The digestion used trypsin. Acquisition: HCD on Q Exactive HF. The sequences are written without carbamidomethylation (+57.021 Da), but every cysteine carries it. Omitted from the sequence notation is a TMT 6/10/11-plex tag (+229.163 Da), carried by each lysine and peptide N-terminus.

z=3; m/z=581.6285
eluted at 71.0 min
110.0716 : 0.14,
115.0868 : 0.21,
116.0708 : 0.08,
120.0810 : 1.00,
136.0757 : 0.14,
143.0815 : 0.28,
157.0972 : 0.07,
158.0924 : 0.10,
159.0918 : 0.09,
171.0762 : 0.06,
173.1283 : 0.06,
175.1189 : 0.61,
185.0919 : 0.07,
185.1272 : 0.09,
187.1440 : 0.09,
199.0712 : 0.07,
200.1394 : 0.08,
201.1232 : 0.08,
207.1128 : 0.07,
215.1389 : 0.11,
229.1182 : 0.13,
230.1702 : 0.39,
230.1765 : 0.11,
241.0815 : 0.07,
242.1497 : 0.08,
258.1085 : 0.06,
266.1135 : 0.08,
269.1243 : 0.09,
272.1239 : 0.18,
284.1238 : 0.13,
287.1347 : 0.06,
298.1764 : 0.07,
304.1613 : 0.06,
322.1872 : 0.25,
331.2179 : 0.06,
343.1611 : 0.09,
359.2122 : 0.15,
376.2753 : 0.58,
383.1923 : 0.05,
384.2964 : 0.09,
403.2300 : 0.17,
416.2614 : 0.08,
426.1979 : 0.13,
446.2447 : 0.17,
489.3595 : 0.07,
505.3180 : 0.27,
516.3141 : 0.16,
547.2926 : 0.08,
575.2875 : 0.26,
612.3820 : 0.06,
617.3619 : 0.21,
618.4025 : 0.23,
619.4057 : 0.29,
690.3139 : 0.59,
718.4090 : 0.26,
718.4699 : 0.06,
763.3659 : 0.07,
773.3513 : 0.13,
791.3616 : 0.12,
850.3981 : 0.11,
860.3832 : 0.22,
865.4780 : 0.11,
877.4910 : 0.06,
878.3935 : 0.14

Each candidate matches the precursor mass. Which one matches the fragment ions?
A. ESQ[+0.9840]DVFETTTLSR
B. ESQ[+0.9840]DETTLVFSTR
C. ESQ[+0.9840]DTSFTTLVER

C

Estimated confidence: 99%
Ions assigned:
120.0810: imm F
158.0924: y1-NH3
175.1189: y1
187.1440: int. TL-CO
201.1232: int. VE-CO
215.1389: int. TL
229.1182: int. VE
230.1702: cleaved tag
287.1347: y2-NH3
304.1613: y2
331.2179: a1
359.2122: b1
403.2300: y3
446.2447: b2
516.3141: y4
547.2926: a3
575.2875: b3
617.3619: y5
690.3139: b4
718.4090: y6
763.3659: a5
773.3513: b5-H2O
791.3616: b5
850.3981: a6
860.3832: b6-H2O
865.4780: y7
878.3935: b6